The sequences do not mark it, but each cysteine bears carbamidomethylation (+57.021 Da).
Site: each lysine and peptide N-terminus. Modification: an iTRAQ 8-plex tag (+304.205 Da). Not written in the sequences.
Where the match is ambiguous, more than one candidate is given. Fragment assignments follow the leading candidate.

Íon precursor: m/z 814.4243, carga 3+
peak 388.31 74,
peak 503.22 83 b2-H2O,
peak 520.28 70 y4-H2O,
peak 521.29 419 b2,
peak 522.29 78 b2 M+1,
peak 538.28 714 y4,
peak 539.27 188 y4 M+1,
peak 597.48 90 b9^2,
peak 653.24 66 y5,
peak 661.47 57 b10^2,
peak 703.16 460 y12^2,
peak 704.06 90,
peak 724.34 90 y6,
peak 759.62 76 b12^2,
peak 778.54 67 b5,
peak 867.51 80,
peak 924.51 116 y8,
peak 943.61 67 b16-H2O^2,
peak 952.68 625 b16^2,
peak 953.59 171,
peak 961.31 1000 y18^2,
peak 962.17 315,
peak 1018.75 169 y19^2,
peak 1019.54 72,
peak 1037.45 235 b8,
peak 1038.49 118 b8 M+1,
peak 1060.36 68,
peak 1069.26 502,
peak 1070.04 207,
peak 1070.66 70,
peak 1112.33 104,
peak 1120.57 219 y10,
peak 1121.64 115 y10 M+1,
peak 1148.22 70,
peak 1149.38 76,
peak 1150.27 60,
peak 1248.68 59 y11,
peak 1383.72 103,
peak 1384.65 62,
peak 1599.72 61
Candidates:
* TDGSISGDRQPVTVADYISR - high
Calculated monoisotopic mass: 2440.2501 Da; Error: +0.4 ppm; Neutral mass: 2440.251 Da; Order not shown by the fragments: G3-I5, S6-D8, P11-V12, T13-V14, Y17-R20

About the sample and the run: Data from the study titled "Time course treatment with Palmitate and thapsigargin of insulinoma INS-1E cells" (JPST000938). Sample organism: Rattus rattus. Sample details: material: INS-1E insulinoma cells; strain: INS-1E. Protein cleavage by trypsin. The instrument was LTQ Orbitrap Velos, and the fragmentation method was CID. Expect fragment mass errors of up to 0.5 m/z.